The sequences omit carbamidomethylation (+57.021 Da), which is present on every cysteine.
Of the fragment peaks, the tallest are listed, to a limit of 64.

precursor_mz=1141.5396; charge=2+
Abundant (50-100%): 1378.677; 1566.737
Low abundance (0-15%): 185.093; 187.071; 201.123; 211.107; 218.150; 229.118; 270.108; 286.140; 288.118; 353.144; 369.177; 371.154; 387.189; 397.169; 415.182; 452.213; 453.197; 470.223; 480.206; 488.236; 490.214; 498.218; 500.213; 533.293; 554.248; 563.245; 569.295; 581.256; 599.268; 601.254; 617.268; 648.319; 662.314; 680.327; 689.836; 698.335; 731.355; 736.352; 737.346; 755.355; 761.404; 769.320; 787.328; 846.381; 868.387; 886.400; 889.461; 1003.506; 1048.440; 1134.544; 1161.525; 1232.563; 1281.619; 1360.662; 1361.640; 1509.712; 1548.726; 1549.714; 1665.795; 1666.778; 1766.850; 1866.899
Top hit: EVGETTVGMPFMNQLDSDIAK
How sure: near certain
Next best: n/a
PTMs: none
Theoretical neutral mass: 2281.0606 Da
Bond coverage: 16 of 20
From protein: G domain-containing protein (SMACR_05289, A0A8S8ZJY5)
Protein's organism: Sordaria macrospora
Measured neutral mass: 2281.065 Da
Order not fixed by the main ion series: E1-V2, S17-I19, A20-K21
Peak annotations: 218.150 = y2, 533.293 = y5, 648.319 = y6, 761.404 = y7, 889.461 = y8, 1003.506 = y9, 1134.544 = y10, 1281.619 = y11, 1378.677 = y12, 689.836 = y12++, 1509.712 = y13, 755.355 = y13++, 1566.737 = y14, 1665.795 = y15, 1766.850 = y16, 229.118 = b2, 286.140 = b3, 415.182 = b4, 1360.662 = y12-H2O, 1361.640 = y12-NH3, 1548.726 = y14-H2O, 1549.714 = y14-NH3, 211.107 = b2-H2O, 397.169 = b4-H2O, 498.218 = b5-H2O, 599.268 = b6-H2O, 698.335 = b7-H2O, 886.400 = b9-H2O, 201.123 = a2, 387.189 = a4, 187.071 = internal-GE, 270.108 = internal-GET-H2O, 288.118 = internal-GET, 490.214 = internal-PFMN, 731.355 = internal-PFMNQL

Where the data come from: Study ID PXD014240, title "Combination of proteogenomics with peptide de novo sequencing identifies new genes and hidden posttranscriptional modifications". Sample organism: Sordaria macrospora. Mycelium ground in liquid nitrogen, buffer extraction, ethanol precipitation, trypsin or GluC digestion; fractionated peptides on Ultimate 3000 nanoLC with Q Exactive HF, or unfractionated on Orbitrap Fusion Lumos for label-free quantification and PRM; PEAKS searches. Recorded for this sample: strain: R19027 (wild type); genotype: wild type; genome: PRJNA391581; material: mycelium; time: 7 days; medium: BMM liquid medium; method: trypsin digestion, pH 8. Protease for the digest: trypsin.